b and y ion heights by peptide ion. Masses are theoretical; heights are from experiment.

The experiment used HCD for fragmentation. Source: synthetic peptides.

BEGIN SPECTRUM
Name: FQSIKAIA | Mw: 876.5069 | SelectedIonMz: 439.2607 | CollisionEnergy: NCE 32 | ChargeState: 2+
203.139 ... 18% <y2>
276.134 ... 100% <b2>
363.166 ... 17% <b3>
402.271 ... 69% <y4>
515.355 ... 13% <y5>
602.387 ... 65% <y6>
604.345 ... 11% <b5>
675.382 ... 58% <b6>
730.446 ... 12% <y7>
END SPECTRUM

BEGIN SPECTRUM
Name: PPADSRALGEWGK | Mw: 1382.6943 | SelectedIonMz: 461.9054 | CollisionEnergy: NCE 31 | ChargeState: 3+
147.113 ... 17% <y1>
204.134 ... 24% <y2>
345.184 ... 1% <y6++>
381.177 ... 12% <b4>
390.214 ... 22% <y3>
497.751 ... 10% <b10++>
502.270 ... 42% <y9++>
559.783 ... 8% <y10++>
576.278 ... 7% <y5>
590.791 ... 2% <b11++>
595.302 ... 24% <y11++>
619.302 ... 4% <b12++>
624.310 ... 9% <b6>
643.828 ... 100% <y12++>
689.362 ... 2% <y6>
760.399 ... 1% <y7>
994.495 ... 3% <b10>
1003.532 ... 5% <y9>
1118.559 ... 4% <y10>
1189.596 ... 2% <y11>
END SPECTRUM

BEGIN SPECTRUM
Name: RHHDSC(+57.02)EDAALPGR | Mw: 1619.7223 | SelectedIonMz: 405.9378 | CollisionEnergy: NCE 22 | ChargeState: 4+
165.100 ... 16% <y3++>
175.119 ... 6% <y1>
221.642 ... 2% <y4++>
232.140 ... 4% <y2>
294.167 ... 2% <b2>
329.193 ... 89% <y3>
346.467 ... 3% <b8+++>
370.146 ... 1% <b9+++>
397.162 ... 2% <b6++>
431.226 ... 1% <b3>
442.277 ... 11% <y4>
461.683 ... 5% <b7++>
513.314 ... 6% <y5>
519.196 ... 48% <b8++>
546.253 ... 2% <b4>
554.715 ... 100% <b9++>
584.352 ... 1% <y6>
590.233 ... 80% <b10++>
646.775 ... 1% <b11++>
END SPECTRUM

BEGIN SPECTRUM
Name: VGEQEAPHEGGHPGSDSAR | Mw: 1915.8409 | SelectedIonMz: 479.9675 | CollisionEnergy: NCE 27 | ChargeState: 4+
157.097 ... 13% <b2>
175.119 ... 1% <y1>
286.140 ... 3% <b3>
333.188 ... 5% <y3>
345.164 ... 53% <y7++>
402.846 ... 5% <y12+++>
414.198 ... 2% <b4>
435.197 ... 12% <y13+++>
458.876 ... 10% <y14+++>
470.715 ... 6% <y10++>
501.891 ... 9% <y15+++>
535.247 ... 10% <y5>
543.241 ... 1% <b5>
544.577 ... 18% <y16+++>
581.584 ... 24% <b18+++>
587.591 ... 11% <y17+++>
592.269 ... 9% <y6>
603.766 ... 12% <y12++>
606.598 ... 100% <y18+++>
614.278 ... 4% <b6>
614.771 ... 7% <b12++>
652.292 ... 56% <y13++>
687.811 ... 21% <y14++>
689.321 ... 20% <y7>
752.332 ... 18% <y15++>
816.362 ... 7% <y16++>
940.423 ... 1% <y10>
1069.466 ... 2% <y11>
END SPECTRUM

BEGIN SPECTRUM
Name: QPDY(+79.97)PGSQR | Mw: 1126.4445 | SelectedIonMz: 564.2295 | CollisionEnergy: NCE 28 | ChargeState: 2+
175.119 ... 4% <y1>
272.646 ... 2% <y5++>
303.178 ... 4% <y2>
390.210 ... 3% <y3>
394.160 ... 1% <y6++>
447.231 ... 5% <y4>
451.674 ... 2% <y7++>
500.200 ... 9% <y8++>
544.284 ... 100% <y5>
787.313 ... 6% <y6>
902.340 ... 8% <y7>
END SPECTRUM

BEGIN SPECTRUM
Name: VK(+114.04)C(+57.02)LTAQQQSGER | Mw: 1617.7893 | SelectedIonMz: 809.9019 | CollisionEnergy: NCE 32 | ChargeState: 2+
175.119 ... 6% <y1>
342.214 ... 8% <b2>
361.183 ... 4% <y3>
448.215 ... 8% <y4>
502.244 ... 11% <b3>
576.274 ... 9% <y5>
615.328 ... 4% <b4>
704.332 ... 13% <y6>
716.376 ... 3% <b5>
760.368 ... 13% <y12++>
787.413 ... 3% <b6>
832.391 ... 19% <y7>
903.428 ... 33% <y8>
915.472 ... 2% <b7>
1004.476 ... 49% <y9>
1117.560 ... 33% <y10>
1277.590 ... 100% <y11>
END SPECTRUM

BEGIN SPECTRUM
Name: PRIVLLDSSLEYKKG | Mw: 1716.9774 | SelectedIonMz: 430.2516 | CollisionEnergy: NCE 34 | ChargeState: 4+
184.126 ... 4% <b3++>
204.134 ... 31% <y2>
233.660 ... 12% <b4++>
248.150 ... 3% <y4++>
254.161 ... 48% <b2>
290.202 ... 4% <b5++>
332.229 ... 17% <y3>
367.245 ... 36% <b3>
369.213 ... 7% <y6++>
404.258 ... 3% <b7++>
412.729 ... 14% <y7++>
456.245 ... 17% <y8++>
466.314 ... 100% <b4>
495.293 ... 22% <y4>
513.759 ... 19% <y9++>
570.301 ... 6% <y10++>
579.398 ... 74% <b5>
624.335 ... 22% <y5>
692.482 ... 4% <b6>
737.419 ... 11% <y6>
807.509 ... 4% <b7>
824.451 ... 9% <y7>
911.483 ... 7% <y8>
1026.510 ... 8% <y9>
END SPECTRUM